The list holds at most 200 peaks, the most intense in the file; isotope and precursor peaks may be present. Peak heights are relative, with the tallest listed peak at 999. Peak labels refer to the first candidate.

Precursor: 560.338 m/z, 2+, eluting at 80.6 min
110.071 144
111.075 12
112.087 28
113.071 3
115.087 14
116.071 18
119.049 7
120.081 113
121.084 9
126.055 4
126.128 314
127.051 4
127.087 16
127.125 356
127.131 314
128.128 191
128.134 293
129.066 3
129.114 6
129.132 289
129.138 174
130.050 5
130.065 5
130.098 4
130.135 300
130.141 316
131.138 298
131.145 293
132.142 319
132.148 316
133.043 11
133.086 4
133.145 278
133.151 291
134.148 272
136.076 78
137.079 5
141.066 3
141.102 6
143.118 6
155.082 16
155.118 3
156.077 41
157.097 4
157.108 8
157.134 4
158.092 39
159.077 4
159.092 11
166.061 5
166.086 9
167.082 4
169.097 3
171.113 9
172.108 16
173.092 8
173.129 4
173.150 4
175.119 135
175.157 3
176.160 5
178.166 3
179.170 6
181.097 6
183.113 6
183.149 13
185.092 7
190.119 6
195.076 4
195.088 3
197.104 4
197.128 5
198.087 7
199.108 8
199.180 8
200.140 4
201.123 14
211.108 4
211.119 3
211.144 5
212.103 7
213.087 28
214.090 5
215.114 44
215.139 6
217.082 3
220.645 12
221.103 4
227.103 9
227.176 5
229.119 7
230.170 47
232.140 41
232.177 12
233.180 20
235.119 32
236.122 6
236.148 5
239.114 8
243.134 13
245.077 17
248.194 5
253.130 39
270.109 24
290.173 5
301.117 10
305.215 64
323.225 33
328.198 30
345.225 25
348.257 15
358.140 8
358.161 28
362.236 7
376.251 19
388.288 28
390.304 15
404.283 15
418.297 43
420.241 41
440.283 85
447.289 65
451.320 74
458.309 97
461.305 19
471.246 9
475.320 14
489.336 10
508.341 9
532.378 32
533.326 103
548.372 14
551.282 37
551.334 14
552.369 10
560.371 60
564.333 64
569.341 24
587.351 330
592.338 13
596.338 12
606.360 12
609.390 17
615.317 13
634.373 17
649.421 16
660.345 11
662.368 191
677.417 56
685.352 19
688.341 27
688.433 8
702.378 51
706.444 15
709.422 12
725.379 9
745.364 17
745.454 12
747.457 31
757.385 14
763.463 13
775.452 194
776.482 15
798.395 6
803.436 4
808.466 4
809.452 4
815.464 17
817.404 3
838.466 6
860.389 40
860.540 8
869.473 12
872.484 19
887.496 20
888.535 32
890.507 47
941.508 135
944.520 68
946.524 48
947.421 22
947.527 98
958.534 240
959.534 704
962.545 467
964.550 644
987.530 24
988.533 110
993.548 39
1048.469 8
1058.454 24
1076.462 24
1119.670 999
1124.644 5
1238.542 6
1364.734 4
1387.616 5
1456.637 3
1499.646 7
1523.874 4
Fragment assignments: 175.119 is y1 +R; 232.140 is y2 +G; 345.225 is y3 +I; 458.309 is y4 +L; 587.351 is y5 +E; 702.378 is y6 +D; 418.297 is b1 +[TMTpro]-L; 533.326 is b2 +D; 662.368 is b3 +E; 775.452 is b4 +L; 888.535 is b5 +I; 157.108 is y1-H2O; 158.092 is y1-NH3; 215.114 is y2-NH3; 328.198 is y3-NH3; 569.341 is y5-H2O; 685.352 is y6-NH3; 390.304 is a1; 634.373 is a3; 747.457 is a4; 860.540 is a5; 551.334 is precursor-H2O++; 1119.670 is precursor; 358.161 is internal-DEL; 471.246 is internal-DELI; 112.087 is imm. R-NH3; 129.114 is imm. R; 305.215 is tag ion; 126.128 is reporter ion; 127.125 is reporter ion; 127.131 is reporter ion; 128.128 is reporter ion; 128.134 is reporter ion; 129.132 is reporter ion; 129.138 is reporter ion; 130.135 is reporter ion; 130.141 is reporter ion; 131.138 is reporter ion; 131.145 is reporter ion; 132.142 is reporter ion; 132.148 is reporter ion; 133.145 is reporter ion; 133.151 is reporter ion; 134.148 is reporter ion
Putative peptide: [TMTpro]-LDELIGR
Estimated probability: 50%
Competing matches: [TMTpro]-LDELLGR 50%
The sequence fits with Ile and with Leu.
Measured neutral mass: 1118.661 Da

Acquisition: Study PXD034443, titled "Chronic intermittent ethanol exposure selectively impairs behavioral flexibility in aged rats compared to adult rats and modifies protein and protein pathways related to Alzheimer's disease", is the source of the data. The sample was taken from Rattus norvegicus. Recorded for this sample: material: hippocampus; time: young adult (8 weeks old at start); tmt mix: ethanol gavage and water gavage rats; fraction: 4. The enzyme used for digestion was trypsin. Spectrometer: Q Exactive HF.